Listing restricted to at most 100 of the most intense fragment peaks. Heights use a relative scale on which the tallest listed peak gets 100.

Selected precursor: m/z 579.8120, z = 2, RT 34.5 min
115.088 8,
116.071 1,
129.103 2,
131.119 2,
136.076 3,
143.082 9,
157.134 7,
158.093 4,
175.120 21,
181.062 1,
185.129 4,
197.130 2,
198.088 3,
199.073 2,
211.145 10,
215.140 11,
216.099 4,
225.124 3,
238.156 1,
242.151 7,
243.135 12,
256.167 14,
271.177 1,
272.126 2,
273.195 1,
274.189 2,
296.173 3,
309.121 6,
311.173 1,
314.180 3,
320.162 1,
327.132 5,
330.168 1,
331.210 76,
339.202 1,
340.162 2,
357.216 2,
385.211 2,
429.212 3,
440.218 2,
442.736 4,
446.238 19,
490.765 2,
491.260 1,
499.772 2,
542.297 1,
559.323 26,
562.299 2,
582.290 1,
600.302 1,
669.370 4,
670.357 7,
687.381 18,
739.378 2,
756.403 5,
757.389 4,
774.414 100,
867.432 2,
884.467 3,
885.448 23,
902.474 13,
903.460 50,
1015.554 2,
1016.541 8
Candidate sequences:
* AAIQ(deam)SQLDGVR: secure, 99%
PTMs: deamidation on Q4
Formula: C48H83N15O18
Mass error: +4.7 ppm
Species: Homo sapiens
Residues the ladder does not order: none
Peak assignments: y1 at 175.120 | y2 at 274.189 | y3 at 331.210 | y4 at 446.238 | y5 at 559.323 | y6 at 687.381 | y7 at 774.414 | y8 at 903.460 | y9 at 1016.541 | b2 at 143.082 | b3 at 256.167 | b4 at 385.211 | b6 at 600.302 | y1-NH3 at 158.093 | y3-NH3 at 314.180 | y4-NH3 at 429.212 | y5-NH3 at 542.297 | y6-H2O at 669.370 | y6-NH3 at 670.357 | y7-H2O at 756.403 | y7-NH3 at 757.389 | y9-H2O 2+ at 499.772 | b3-H2O at 238.156 | b6-H2O at 582.290 | b9-H2O at 867.432 | a2 at 115.088 | a4 at 357.216 | int(AI-CO) at 157.134 | int(AI) at 185.129 | int(SQ-H2O) at 198.088 | int(IQ(deam)-CO) at 215.140 | int(SQ) at 216.099 | int(QL) at 242.151 | int(IQ(deam)) at 243.135 | int(DGV) at 272.126 | int(IQ(deam)S) at 330.168

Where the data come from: Taxon: Homo sapiens. The digesting enzyme was trypsin. Peptide fragmentation: HCD.